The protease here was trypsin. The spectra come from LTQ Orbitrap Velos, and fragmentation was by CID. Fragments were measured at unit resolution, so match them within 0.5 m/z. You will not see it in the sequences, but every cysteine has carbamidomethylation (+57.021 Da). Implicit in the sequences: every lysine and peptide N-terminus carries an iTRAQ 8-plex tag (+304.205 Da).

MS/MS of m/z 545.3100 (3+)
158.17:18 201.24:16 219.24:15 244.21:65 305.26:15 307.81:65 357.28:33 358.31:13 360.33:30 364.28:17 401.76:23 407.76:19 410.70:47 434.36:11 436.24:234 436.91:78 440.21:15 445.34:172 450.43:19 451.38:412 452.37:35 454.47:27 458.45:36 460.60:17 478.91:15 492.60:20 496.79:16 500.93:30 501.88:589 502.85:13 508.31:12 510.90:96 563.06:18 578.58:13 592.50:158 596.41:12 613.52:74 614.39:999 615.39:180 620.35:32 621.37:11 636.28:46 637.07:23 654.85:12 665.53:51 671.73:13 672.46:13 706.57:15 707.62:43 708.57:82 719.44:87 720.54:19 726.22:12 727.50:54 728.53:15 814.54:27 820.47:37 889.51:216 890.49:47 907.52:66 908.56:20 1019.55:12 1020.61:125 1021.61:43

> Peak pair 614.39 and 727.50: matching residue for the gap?
The peaks are 113.11 apart, matching leucine or isoleucine (L/I) with residue mass 113.08.

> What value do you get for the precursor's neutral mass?
1632.908 Da; that is (m/z − 1.00728) times 3.

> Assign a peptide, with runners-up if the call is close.
1. EEGVTSLYK	0.99

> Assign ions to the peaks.
y(2)++ 307.81
b(4)++ 360.33
b(5)-H2O++ 401.76
b(5)++ 410.70
b(6)-H2O++ 445.34
y(1) 451.38
y(1) isotope 452.37
b(6)++ 454.47
y(5)++ 458.45
b(7)-H2O++ 501.88
b(7)++ 510.90
y(2) 614.39
y(2) isotope 615.39
b(3) 620.35
b(3) isotope 621.37
b(4) 719.44
b(4) isotope 720.54
y(3) 727.50
y(3) isotope 728.53
y(4) 814.54
b(5) 820.47
b(6)-H2O 889.51
b(6)-H2O isotope 890.49
b(6) 907.52
b(6) isotope 908.56
b(7) 1020.61
b(7) isotope 1021.61